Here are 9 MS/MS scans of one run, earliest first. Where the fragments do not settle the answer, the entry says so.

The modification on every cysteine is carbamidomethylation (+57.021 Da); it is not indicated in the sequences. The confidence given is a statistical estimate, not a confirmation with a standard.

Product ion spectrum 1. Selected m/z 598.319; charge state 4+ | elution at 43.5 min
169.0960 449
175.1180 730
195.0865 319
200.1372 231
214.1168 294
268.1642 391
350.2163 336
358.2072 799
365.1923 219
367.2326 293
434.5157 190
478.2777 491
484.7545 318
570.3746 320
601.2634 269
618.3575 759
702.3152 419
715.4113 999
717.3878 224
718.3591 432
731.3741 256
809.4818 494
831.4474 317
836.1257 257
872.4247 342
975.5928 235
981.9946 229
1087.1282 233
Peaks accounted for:
* 175.1180 = y1 +R
* 618.3575 = y6
* 715.4113 = y7 +P
* 358.2072 = y7++
* 350.2163 = b3 +VLH
* 478.2777 = b5 +GA
* 731.3741 = b15++
* 169.0960 = internal AP
* 195.0865 = internal HG
* 214.1168 = internal AAA
Match: VLHGAPIASDSRGEAAAAPGSLSVR selected as M+1
Estimated confidence: probable, 90%
Calculated monoisotopic mass: 2388.2510 Da; Bonds covered: 6 of 24; Taxon: Nitrospira moscoviensis

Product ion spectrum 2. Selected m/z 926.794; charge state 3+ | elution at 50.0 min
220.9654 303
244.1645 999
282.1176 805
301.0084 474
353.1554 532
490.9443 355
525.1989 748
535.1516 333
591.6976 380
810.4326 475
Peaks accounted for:
* 244.1645 = y2 +PK
* 810.4326 = y8
* 282.1176 = b3 +GSH
* 353.1554 = b4 +A
* 525.1989 = b6 +GD
Match: GSHAGDPVPLYDNLGSLHHSITAGHPK selected as M+1
Estimated confidence: uncertain, 60%

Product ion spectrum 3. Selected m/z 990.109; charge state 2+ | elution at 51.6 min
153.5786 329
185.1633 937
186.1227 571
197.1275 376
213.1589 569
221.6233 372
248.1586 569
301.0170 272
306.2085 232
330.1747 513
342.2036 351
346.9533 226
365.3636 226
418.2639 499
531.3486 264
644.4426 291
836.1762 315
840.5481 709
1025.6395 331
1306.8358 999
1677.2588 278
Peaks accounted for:
* 248.1586 = y2 +TK
* 418.2639 = y4 +GI
* 531.3486 = y5 +L
* 644.4426 = y6 +L
* 840.5481 = y8 +PV
* 1306.8358 = y13
* 213.1589 = b2 +VL
* 342.2036 = b3 +E
* 185.1633 = a2
* 186.1227 = internal GK
* 197.1275 = internal PV
* 330.1747 = internal SGGK
Match: VLESGGKPALGKPVLLGITK selected as M+2
Estimated confidence: probable, 90%
Calculated monoisotopic mass: 1976.2034 Da; Bonds covered: 8 of 19; Taxon: Nitrospira moscoviensis

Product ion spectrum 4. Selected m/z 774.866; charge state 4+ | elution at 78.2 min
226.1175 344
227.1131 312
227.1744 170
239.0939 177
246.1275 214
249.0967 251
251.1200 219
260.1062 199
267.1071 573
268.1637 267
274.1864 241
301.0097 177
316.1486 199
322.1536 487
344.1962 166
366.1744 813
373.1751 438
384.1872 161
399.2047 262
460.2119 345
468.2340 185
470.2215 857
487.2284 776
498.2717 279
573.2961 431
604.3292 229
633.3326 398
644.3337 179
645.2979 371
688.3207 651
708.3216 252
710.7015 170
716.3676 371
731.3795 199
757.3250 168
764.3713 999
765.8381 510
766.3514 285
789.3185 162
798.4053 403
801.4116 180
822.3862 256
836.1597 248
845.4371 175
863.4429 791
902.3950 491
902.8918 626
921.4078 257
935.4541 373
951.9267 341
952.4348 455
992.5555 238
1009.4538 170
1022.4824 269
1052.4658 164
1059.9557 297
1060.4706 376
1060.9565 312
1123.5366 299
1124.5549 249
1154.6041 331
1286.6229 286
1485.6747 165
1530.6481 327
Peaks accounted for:
* 274.1864 = y2 +VR
* 604.3292 = y5 +CGI
* 798.4053 = y7 +GH
* 935.4541 = y8 +H
* 468.2340 = y8++
* 1022.4824 = y9 +S
* 1123.5366 = y10 +T
* 1286.6229 = y11 +Y
* 708.3216 = y12++ +E
* 1530.6481 = y13 +D
* 765.8381 = y13++
* 822.3862 = y14++ +I
* 902.3950 = y15++ +C
* 951.9267 = y16++ +V
* 1009.4538 = y17++ +D
* 1059.9557 = y18++ +T
* 267.1071 = b2 +EH
* 366.1744 = b3 +V
* 633.3326 = b6 +PGL
* 764.3713 = b7 +M
* 863.4429 = b8 +V
* 766.3514 = b20+++
* 757.3250 = y13-NH3++
* 249.0967 = b2-H2O
* 845.4371 = b8-H2O
* 260.1062 = internal VC
* 268.1637 = internal PGL
* 316.1486 = internal TDV
* 344.1962 = internal LMV
* 399.2047 = internal PGLM
* 498.2717 = internal PGLMV
* 902.8918 = y15++ 13C
* 952.4348 = y16++ 13C
Match: EHVPGLMVITDVCIDEYTSHGHCGIVR selected as M+2
Estimated confidence: secure, 99%
Calculated monoisotopic mass: 3093.4470 Da; Bonds covered: 19 of 26; Taxon: Nitrospira moscoviensis

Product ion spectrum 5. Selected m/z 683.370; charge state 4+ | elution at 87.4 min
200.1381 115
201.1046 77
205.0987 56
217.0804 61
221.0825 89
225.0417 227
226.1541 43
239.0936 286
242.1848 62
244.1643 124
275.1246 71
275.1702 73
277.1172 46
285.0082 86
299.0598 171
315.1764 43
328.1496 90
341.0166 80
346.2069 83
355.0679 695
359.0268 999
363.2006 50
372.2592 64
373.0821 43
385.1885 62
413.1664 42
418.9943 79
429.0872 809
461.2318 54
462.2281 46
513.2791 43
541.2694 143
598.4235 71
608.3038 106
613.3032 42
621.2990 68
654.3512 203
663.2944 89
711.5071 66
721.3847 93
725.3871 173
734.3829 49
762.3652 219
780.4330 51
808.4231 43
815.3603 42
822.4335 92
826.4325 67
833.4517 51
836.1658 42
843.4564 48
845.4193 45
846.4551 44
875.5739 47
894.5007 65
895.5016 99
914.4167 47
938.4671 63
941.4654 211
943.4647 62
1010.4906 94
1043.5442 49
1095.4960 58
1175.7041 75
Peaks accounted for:
* 244.1643 = y2 +PK
* 372.2592 = y3 +K
* 598.4235 = y5 +IL
* 711.5071 = y6 +I
* 1175.7041 = y10
* 894.5007 = y16++
* 315.1764 = b3 +TGR
* 541.2694 = b5 +PE
* 654.3512 = b6 +I
* 725.3871 = b7 +A
* 363.2006 = b7++
* 826.4325 = b8 +T
* 941.4654 = b9 +D
* 226.1541 = y2-H2O
* 808.4231 = b8-H2O
* 462.2281 = b9-H2O++
* 513.2791 = a5
Match: TGRPEIATDPMGVEVSDVYIILKPK selected as M+2
Estimated confidence: probable, 90%
Calculated monoisotopic mass: 2727.4517 Da; Bonds covered: 11 of 24; Taxon: Nitrospira moscoviensis

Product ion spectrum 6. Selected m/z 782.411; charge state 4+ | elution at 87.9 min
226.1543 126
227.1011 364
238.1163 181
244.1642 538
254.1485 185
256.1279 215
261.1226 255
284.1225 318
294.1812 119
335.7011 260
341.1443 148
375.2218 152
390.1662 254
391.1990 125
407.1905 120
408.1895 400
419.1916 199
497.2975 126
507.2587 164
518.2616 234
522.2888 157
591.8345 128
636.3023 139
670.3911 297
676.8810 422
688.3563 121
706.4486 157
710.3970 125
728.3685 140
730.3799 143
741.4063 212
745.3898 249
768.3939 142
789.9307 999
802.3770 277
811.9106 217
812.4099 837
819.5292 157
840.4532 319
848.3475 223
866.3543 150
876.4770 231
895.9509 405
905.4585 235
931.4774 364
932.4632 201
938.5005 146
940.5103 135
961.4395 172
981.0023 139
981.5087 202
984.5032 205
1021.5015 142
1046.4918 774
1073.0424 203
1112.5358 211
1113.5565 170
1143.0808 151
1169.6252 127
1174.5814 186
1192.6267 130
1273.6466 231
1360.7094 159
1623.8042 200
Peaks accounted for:
* 670.3911 = y5
* 335.7011 = y5++
* 591.8345 = y11++
* 676.8810 = y13++ +GL
* 741.4063 = y14++ +E
* 789.9307 = y15++ +P
* 840.4532 = y16++ +T
* 1143.0808 = y22++
* 938.5005 = b9
* 688.3563 = b13++
* 984.5032 = b29+++
* 768.3939 = y6-NH3
* 981.5087 = y9-NH3
* 931.4774 = y18-NH3++
* 254.1485 = b3-H2O
* 244.1642 = a3
* 284.1225 = internal PEG
* 341.1443 = internal PDQ
* 407.1905 = internal PPPD
Match: LSATALHFPPPDQATPEGLLAVGGDLRPER selected as M+1
Estimated confidence: probable, 90%
Calculated monoisotopic mass: 3124.6305 Da; Bonds covered: 10 of 29; Taxon: Nitrospira moscoviensis

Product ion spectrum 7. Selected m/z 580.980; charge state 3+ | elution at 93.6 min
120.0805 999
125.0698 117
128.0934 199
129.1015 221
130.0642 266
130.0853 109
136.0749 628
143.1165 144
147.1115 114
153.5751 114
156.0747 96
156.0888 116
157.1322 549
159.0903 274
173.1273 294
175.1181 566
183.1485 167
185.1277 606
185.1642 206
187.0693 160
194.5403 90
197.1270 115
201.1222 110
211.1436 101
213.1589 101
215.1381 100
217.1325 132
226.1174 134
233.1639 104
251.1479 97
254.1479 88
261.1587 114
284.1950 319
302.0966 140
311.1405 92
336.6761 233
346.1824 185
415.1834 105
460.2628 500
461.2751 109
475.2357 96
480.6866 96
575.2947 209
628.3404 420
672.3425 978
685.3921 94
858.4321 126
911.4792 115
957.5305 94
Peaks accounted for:
* 175.1181 = y1 +R
* 460.2628 = y3 +WV
* 575.2947 = y4 +D
* 672.3425 = y5 +P
* 336.6761 = y5++
* 185.1277 = b2 +AL
* 284.1950 = b3 +V
* 157.1322 = a2
* 302.0966 = internal GED
* 415.1834 = internal IGED
* 159.0903 = Imm-W
Match: ALVIGEDLGTVPDWVR selected as M+1
Estimated confidence: probable, 90%
Calculated monoisotopic mass: 1738.9254 Da; Bonds covered: 6 of 15; Taxon: Nitrospira moscoviensis

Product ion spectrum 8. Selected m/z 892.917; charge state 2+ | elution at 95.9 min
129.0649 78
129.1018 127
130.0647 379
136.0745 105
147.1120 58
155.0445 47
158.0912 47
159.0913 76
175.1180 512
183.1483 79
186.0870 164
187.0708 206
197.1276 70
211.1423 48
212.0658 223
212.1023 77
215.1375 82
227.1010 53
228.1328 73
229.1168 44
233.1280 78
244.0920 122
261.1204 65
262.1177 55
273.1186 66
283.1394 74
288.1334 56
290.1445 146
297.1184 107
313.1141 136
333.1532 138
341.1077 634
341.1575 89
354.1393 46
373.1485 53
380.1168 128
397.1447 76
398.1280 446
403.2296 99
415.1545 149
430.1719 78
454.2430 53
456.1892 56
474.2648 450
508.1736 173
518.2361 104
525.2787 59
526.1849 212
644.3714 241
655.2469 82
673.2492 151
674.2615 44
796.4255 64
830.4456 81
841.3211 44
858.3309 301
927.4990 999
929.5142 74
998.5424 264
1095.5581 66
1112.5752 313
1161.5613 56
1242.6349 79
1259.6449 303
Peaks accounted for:
* 175.1180 = y1 +R
* 290.1445 = y2 +D
* 403.2296 = y3 +I
* 474.2648 = y4 +A
* 644.3714 = y6 +GI
* 830.4456 = y7 +W
* 927.4990 = y8 +P
* 998.5424 = y9 +A
* 1112.5752 = y10 +N
* 1259.6449 = y11 +F
* 155.0445 = b2 +GN(-17.03)
* 212.0658 = b3 +G
* 341.1077 = b4 +E
* 398.1280 = b5 +G
* 526.1849 = b6 +Q
* 673.2492 = b7 +F
* 858.3309 = b9 +NA
* 158.0912 = y1-NH3
* 273.1186 = y2-NH3
* 1095.5581 = y10-NH3
* 1242.6349 = y11-NH3
* 380.1168 = b5-H2O
* 508.1736 = b6-H2O
* 655.2469 = b7-H2O
* 313.1141 = a4
* 186.0870 = internal GQ
* 187.0708 = internal GE
* 229.1168 = internal ID
* 244.0920 = internal GEG
* 262.1177 = internal FN
* 283.1394 = internal NAP
* 333.1532 = internal GQF
* 341.1575 = internal PWG
* 454.2430 = internal PWGI
* 525.2787 = internal PWGIA
* 159.0913 = Imm-W
Match: GN(-17.03)GEGQFNAPWGIAIDR
Estimated confidence: favoured, 70%

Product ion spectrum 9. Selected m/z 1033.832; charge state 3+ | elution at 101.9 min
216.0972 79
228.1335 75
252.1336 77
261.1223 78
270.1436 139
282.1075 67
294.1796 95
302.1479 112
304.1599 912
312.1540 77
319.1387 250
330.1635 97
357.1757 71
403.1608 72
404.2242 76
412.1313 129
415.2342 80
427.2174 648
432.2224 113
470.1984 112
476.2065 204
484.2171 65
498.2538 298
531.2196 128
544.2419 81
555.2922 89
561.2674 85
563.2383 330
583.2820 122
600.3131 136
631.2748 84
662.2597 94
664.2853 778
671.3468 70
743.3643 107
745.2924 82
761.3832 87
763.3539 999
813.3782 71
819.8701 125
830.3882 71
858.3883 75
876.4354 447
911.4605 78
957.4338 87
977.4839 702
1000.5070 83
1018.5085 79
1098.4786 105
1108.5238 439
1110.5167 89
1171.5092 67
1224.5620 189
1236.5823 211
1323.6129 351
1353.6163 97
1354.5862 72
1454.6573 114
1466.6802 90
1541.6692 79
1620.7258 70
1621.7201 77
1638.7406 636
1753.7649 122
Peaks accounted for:
* 304.1599 = y2 +ER
* 476.2065 = y4 +GD
* 563.2383 = y5 +S
* 664.2853 = y6 +T
* 763.3539 = y7 +V
* 876.4354 = y8 +I
* 977.4839 = y9 +T
* 1108.5238 = y10 +M
* 1236.5823 = y11 +Q
* 1323.6129 = y12 +S
* 1454.6573 = y13 +M
* 1638.7406 = y15 +PS
* 819.8701 = y15++
* 1753.7649 = y16 +D
* 319.1387 = b3 +GFN
* 432.2224 = b4 +I
* 561.2674 = b5 +E
* 761.3832 = b7 +SL
* 1018.5085 = b10 +SVA
* 1620.7258 = y15-H2O
* 1621.7201 = y15-NH3
* 544.2419 = b5-NH3
* 631.2748 = b6-NH3
* 743.3643 = b7-H2O
* 1000.5070 = b10-H2O
* 404.2242 = a4
* 216.0972 = internal SQ
* 228.1335 = internal NI
* 312.1540 = internal IES-H2O
* 330.1635 = internal IES
* 357.1757 = internal NIE
* 403.1608 = internal PSMS
* 427.2174 = internal TLDP
* 531.2196 = internal PSMSQ
* 662.2597 = internal PSMSQM
Match: GFNIESLSVAP(+15.99)TLDPSMSQMTIVTSGDER selected as M+1
Estimated confidence: probable, 90%
Calculated monoisotopic mass: 3097.4584 Da; Bonds covered: 18 of 28; Taxon: Nitrospira moscoviensis

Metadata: The biological material was derived from Nitrospira moscoviensis. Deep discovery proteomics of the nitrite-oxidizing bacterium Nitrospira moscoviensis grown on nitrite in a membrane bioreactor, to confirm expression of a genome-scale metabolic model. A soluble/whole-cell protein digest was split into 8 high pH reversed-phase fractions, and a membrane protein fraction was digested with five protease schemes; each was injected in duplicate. Experimental condition: run type: fraction series; strain: M-1; genome: NZ_CP011801.1; material: cells; medium: NOB mineral salts medium with nitrite; setting: membrane bioreactor, steady state; extract: soluble protein fraction, high pH reversed-phase fractionated; fraction: high pH fraction 6. Enzymatic digestion was performed using trypsin. Instrument for these spectra: Q Exactive.